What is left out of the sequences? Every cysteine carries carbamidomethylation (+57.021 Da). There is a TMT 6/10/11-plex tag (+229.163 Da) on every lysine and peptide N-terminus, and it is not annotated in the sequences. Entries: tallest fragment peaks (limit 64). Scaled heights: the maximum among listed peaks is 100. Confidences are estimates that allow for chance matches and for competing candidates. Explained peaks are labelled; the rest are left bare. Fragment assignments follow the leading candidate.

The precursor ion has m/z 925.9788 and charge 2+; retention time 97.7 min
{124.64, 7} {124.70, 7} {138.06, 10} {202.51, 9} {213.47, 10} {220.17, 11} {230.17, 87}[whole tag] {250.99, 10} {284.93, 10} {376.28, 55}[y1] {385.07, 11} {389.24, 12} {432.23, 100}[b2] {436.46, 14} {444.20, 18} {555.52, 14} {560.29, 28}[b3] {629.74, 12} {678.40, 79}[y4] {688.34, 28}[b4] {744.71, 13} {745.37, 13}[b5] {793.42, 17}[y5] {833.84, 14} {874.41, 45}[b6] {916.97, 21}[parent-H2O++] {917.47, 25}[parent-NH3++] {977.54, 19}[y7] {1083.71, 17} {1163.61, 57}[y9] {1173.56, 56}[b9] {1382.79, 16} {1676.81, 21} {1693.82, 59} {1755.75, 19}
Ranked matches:
#1 SDQQGEALDSSQK (99%)
Modified residues: only the fixed ones; Formula: C70[13C]8H129N19[15N]2O30; Calculated mass: 1849.9423 Da; Mass error: +0.4 ppm; Explained intensity: 67%; Bond coverage: 8 of 12; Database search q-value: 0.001; Source protein: Leucine-rich repeat flightless-interacting protein 1 (LRRFIP1, Q32MZ4); Residues: 555-567; Organism: Homo sapiens; Residues the ladder does not order: S1-D2, A7-L8, S10-Q12

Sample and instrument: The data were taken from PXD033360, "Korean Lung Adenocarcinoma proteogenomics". Organism(s): Homo sapiens. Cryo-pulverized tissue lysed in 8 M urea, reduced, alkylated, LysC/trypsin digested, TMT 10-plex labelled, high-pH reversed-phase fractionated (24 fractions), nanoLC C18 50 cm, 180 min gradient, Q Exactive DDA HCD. Sample details: material: lung tissue; clinical group: never-smoker lung adenocarcinoma without EGFR or ALK alteration; extract: tryptic peptides, high-pH reversed-phase fraction, global proteome; fraction: 11. Digestion protease: trypsin. The instrument in this experiment was Q Exactive; ions were fragmented by HCD.